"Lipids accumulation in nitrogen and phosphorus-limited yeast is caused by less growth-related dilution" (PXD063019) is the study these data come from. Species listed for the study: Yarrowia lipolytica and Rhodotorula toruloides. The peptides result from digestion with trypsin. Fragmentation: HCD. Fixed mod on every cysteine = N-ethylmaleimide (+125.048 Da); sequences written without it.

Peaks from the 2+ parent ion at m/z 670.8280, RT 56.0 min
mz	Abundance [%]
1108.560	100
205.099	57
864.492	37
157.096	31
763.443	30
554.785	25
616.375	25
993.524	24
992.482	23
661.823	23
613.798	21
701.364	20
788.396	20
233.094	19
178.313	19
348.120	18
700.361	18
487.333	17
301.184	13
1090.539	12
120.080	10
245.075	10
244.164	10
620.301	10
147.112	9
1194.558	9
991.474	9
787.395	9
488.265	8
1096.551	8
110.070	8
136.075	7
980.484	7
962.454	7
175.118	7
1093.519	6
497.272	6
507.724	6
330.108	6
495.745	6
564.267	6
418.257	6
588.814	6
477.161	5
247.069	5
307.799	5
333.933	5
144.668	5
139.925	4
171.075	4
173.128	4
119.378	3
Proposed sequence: TMDETFEALRK
P(correct): 99%
Mods: none | Chemical formula: C57H93N15O20S | Theoretical neutral mass: 1339.6442 Da | Error: -2.1 ppm | Intensity explained: 59% | Cleavages seen: 8 of 10 | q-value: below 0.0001
Peak assignments: y1 +K = 147.112, y4 +ALR = 487.333, y5 +E = 616.375, y6 +F = 763.443, y7 +T = 864.492, y8 +E = 993.524, y8^2 = 497.272, y9 +D = 1108.560, y9^2 = 554.785, y10^2 +M = 620.301, b2 +TM = 233.094, b3 +D = 348.120, b4 +E = 477.161, y8-H2O^2 = 488.265, y9-H2O = 1090.539, b3-H2O = 330.108, a2 = 205.099, p-H2O^2 = 661.823, int DE = 245.075, Imm-F = 120.080